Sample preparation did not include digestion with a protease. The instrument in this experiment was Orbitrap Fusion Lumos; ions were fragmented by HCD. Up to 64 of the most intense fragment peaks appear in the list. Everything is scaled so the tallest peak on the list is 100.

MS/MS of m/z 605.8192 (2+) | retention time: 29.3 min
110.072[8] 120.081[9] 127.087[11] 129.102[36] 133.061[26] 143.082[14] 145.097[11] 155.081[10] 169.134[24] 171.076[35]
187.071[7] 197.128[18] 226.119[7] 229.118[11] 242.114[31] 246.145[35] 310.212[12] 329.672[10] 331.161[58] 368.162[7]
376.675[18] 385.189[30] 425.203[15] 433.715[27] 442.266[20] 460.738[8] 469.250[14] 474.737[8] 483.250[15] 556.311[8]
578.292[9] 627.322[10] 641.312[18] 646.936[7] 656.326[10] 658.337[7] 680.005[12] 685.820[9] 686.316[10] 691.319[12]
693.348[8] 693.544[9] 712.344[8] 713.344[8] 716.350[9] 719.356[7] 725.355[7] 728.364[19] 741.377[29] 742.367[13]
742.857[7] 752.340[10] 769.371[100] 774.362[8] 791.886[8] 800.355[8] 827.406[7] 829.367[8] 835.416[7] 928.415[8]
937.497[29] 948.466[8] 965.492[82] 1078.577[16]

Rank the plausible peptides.
1) ANRGQNQPVLN - 0.99

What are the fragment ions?
- 133.06: y(1)
- 169.13: internal PV-CO
- 197.13: internal PV
- 226.12: internal QP
- 229.12: y(2)-NH3
- 246.15: y(2)
- 310.21: internal PVL
- 376.68: b(7)-NH3++
- 385.19: b(7)++
- 425.20: b(8)-NH3++
- 433.72: b(8)++
- 442.27: y(4)
- 474.74: b(9)-NH3++
- 483.25: b(9)++
- 641.31: b(6)
- 741.38: a(7)
- 752.34: b(7)-NH3
- 769.37: b(7)
- 937.50: a(9)
- 948.47: b(9)-NH3
- 965.49: b(9)
- 1078.58: b(10)